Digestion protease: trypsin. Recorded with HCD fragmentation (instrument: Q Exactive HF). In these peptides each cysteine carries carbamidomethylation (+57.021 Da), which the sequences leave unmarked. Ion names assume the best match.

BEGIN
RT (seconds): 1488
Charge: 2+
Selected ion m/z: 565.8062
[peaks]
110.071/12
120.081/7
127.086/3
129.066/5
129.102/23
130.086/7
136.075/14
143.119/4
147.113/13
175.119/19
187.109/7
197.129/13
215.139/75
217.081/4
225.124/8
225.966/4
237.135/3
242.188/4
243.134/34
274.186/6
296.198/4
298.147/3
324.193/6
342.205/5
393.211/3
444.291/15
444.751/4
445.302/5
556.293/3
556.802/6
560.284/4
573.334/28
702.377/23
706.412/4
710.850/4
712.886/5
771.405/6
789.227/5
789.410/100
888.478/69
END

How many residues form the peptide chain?
Length: 10 residues.

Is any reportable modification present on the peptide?
The answer is no.

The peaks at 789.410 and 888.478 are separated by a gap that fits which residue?
Observed 99.068, residue mass 99.068, matched to valine (V).

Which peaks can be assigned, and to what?
ion	m/z
y(1)	175.119
int VS	187.109
a(2)	215.139
int SE	217.081
b(2)-H2O	225.124
b(2)	243.134
y(2)	274.186
b(3)-H2O	324.193
b(3)	342.205
y(4)	444.291
prec-H2O^2+	556.802
y(5)	573.334
y(6)	702.377
y(7)-H2O	771.405
y(7)	789.410
y(8)	888.478

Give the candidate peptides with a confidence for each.
1. EIVSEEGLVR (99%)

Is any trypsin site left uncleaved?
Missed sites: 0.

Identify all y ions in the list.
y1, y2, y4, y5, y6, y7 and y8.

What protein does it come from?
Mitochondrial coenzyme A transporter SLC25A42 (slc25a42, A0A2U9BJE8), residues 275 to 284 (not unique: other genes encoding it, 1).

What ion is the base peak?
The peak at m/z 789.410 is the ion y(7), which here means the last 7 residues (SEEGLVR), charge 1+.